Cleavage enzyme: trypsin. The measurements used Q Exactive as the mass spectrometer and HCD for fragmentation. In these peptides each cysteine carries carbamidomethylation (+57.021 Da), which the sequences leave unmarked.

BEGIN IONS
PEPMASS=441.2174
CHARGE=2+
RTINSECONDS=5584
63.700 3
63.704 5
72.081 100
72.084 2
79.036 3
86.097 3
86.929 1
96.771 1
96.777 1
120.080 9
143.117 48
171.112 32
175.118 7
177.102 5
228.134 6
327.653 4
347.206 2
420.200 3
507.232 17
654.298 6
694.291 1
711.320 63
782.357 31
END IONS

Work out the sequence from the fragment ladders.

A neutral mass of 880.420 Da follows from the precursor at m/z 441.2174 with charge 2+.

y ladder (C-terminus first), start = water + proton (19.018):
y1 175.118: +156.100 = R
y3 420.200: +245.082 = a mass that would fit M + N
y4 507.232: +87.032 = S
y5 654.298: +147.066 = F
y6 711.320: +57.022 = G
y7 782.357: +71.037 = A
Spacing between the final y ion and MH+: 99.07 = V

The b series is read from the N-terminus and starts from a proton (1.007):
b2 171.112: +170.105 = a mass that would fit A + V, or G + L/I
b3 228.134: +57.022 = G

These singly charged ions give only part of the sequence: VAGFS<245.082>R.

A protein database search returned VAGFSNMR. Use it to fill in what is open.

NM accounts for the 245.082 gap (calc. 245.083).
The peptide's calculated mass is 880.423 Da.

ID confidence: 99%
Peak labels:
175.118 y1
420.200 y3
507.232 y4
654.298 y5
327.653 y5(2+)
711.320 y6
782.357 y7
171.112 b2
228.134 b3
694.291 y6-NH3
143.117 a2
72.081 imm V
120.080 imm F